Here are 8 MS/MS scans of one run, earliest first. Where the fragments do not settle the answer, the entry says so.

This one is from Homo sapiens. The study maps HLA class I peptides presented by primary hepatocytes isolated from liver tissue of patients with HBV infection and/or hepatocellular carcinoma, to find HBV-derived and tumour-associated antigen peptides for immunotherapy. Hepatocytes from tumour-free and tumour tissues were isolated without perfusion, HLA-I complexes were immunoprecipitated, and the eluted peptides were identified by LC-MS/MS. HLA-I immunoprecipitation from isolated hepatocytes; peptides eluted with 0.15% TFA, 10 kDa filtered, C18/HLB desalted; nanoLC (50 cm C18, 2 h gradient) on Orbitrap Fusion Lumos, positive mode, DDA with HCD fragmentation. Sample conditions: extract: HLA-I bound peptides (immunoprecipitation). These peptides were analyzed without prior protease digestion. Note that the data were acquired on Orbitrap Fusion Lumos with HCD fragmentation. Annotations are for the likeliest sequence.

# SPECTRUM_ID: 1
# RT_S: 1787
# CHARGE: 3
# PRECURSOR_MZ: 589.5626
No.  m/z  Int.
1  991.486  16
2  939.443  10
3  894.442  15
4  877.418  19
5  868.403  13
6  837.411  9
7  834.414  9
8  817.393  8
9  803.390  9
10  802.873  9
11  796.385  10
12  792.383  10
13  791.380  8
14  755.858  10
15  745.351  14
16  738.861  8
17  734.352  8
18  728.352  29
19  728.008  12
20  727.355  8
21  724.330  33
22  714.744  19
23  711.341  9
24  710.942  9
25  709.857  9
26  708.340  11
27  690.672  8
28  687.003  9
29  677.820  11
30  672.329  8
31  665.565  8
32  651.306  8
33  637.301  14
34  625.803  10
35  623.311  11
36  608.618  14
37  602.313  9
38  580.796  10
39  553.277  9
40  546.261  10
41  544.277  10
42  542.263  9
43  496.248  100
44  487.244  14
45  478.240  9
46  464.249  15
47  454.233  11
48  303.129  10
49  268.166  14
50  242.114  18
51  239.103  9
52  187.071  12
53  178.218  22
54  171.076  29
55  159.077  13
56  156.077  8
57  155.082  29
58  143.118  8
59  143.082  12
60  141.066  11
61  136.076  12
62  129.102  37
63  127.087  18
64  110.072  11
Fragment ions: nothing assigned
Possible identities: none found

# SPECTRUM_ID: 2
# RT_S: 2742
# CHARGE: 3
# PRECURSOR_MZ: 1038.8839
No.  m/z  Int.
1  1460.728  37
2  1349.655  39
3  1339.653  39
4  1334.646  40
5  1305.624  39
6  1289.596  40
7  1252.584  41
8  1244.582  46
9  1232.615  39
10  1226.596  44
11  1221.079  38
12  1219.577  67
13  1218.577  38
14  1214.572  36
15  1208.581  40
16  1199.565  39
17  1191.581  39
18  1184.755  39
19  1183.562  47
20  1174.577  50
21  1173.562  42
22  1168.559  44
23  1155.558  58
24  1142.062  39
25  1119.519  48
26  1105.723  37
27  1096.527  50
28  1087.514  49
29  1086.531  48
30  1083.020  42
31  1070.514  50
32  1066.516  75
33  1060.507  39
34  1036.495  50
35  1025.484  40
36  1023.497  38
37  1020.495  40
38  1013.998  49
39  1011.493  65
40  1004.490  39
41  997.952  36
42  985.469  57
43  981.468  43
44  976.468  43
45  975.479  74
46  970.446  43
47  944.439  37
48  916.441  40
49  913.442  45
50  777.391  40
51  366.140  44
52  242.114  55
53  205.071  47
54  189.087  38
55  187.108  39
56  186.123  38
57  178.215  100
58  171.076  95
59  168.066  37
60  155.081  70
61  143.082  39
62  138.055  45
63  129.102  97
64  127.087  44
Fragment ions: nothing assigned
Possible identities: none found

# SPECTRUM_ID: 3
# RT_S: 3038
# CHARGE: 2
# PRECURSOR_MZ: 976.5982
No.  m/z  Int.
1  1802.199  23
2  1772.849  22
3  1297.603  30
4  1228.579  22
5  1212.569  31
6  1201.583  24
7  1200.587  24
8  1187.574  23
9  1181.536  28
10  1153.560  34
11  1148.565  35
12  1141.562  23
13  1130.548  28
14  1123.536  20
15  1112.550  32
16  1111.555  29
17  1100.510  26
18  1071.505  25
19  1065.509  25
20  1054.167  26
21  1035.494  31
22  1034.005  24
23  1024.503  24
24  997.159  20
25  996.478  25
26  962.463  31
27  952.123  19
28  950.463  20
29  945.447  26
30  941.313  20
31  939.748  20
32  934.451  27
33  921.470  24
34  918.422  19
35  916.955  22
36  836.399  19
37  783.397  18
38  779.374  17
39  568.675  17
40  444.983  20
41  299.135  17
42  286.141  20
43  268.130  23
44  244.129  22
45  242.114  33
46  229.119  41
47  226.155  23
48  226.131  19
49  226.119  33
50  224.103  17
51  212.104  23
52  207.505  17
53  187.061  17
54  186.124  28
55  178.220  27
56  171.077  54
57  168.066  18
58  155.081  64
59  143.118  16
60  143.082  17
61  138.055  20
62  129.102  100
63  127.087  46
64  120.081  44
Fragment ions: nothing assigned
Possible identities: not identified

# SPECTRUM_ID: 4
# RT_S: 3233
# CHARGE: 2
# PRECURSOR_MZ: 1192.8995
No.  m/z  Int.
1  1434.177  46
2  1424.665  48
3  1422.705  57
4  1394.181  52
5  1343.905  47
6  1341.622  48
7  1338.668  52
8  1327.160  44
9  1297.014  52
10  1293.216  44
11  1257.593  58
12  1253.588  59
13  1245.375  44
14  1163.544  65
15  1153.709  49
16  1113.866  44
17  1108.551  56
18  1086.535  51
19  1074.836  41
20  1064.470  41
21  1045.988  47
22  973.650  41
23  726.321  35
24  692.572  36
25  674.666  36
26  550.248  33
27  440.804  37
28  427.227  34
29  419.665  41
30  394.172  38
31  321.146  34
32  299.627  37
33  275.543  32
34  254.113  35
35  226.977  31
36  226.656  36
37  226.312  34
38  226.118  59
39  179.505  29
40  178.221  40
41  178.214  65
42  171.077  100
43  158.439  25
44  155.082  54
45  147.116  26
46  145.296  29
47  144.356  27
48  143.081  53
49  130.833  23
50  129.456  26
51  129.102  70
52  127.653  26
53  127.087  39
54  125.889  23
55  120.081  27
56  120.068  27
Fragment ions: nothing assigned
Possible identities: unidentified

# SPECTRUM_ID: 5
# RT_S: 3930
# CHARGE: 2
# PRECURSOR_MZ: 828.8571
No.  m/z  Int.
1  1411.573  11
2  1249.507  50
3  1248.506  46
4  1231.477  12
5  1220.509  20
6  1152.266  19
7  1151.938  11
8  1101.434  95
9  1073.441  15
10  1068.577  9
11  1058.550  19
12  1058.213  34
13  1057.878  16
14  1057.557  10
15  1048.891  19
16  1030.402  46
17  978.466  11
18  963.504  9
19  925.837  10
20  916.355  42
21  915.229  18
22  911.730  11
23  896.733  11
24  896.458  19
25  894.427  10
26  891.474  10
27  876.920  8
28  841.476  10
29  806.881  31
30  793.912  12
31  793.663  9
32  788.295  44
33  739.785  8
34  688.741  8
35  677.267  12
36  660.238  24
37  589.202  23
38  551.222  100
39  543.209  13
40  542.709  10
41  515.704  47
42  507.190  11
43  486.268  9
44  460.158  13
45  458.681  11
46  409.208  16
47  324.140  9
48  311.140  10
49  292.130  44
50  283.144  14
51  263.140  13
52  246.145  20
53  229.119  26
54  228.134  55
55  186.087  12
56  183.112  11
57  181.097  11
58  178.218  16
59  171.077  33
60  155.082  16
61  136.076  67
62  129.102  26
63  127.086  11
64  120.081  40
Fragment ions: nothing assigned
Possible identities: unidentified

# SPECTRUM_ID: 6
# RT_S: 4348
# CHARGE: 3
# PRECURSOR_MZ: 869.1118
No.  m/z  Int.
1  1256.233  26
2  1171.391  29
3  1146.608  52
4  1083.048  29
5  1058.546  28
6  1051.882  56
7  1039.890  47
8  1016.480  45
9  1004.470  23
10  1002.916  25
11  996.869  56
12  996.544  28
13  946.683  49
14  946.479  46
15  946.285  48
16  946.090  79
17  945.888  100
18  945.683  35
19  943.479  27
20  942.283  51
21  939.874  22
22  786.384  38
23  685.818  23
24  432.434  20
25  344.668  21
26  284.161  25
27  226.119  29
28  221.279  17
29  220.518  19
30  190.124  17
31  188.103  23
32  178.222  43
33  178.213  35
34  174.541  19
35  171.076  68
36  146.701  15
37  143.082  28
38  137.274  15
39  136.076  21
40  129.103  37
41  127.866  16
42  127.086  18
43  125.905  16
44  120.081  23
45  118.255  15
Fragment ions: nothing assigned
Possible identities: no confident match

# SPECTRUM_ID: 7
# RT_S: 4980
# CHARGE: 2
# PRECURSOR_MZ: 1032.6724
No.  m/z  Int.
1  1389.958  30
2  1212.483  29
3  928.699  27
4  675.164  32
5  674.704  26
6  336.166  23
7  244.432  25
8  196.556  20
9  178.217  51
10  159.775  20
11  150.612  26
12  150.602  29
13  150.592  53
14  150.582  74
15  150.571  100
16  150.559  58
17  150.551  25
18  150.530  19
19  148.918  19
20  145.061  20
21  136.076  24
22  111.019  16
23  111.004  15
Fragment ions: nothing assigned
Possible identities: none found

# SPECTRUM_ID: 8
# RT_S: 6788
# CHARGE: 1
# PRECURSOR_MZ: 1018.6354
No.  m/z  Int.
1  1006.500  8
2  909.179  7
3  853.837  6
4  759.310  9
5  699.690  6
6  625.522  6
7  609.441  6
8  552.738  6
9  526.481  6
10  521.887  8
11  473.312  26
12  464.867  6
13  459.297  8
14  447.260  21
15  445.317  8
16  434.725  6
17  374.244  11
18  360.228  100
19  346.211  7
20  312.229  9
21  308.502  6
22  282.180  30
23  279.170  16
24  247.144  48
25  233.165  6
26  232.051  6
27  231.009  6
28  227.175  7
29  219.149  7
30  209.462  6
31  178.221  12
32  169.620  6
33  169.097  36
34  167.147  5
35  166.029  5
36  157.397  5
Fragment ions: int PA at 169.097 | a2+ at 219.149 | int II at 227.175 | b2+ at 247.144 | y2+ at 279.170 | int PAI at 282.180 | b3+ at 360.228 | int FII at 374.244 | a4+ at 445.317 | y4+ at 447.260 | b4+ at 473.312
Possible identities: {"VFIIVPAIF": "fairly high, 90%"}